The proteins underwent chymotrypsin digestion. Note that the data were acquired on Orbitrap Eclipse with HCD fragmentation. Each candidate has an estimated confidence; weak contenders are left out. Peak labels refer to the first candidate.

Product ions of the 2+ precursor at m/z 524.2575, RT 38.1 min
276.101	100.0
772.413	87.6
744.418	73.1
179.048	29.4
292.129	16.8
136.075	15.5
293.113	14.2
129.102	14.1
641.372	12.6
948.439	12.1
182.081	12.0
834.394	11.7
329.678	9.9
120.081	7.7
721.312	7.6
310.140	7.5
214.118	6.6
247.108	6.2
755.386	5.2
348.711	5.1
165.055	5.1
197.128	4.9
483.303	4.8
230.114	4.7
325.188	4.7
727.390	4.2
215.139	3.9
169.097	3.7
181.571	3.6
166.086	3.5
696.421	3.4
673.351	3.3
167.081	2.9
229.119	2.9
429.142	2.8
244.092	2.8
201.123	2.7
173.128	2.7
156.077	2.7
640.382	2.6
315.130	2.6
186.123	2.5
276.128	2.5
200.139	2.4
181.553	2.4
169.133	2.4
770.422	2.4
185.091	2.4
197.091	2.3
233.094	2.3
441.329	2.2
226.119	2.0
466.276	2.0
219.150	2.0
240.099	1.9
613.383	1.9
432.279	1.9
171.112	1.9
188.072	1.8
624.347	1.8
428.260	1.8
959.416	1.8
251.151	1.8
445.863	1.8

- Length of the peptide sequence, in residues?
  9 residues long.

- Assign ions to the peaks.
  {"y1": 179.048, "a2": 186.123, "b2-17": 197.091, "b2": 214.118, "y2": 276.101, "int IRTG": 428.260, "b4-17": 466.276, "b4": 483.303, "b6-17": 624.347, "b6": 641.372, "y6": 721.312, "a7": 744.418, "b7-17": 755.386, "b7": 772.413, "y7": 834.394, "y8": 948.439}

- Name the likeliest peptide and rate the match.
  VNIRTGMPC(+57.02), probability 99%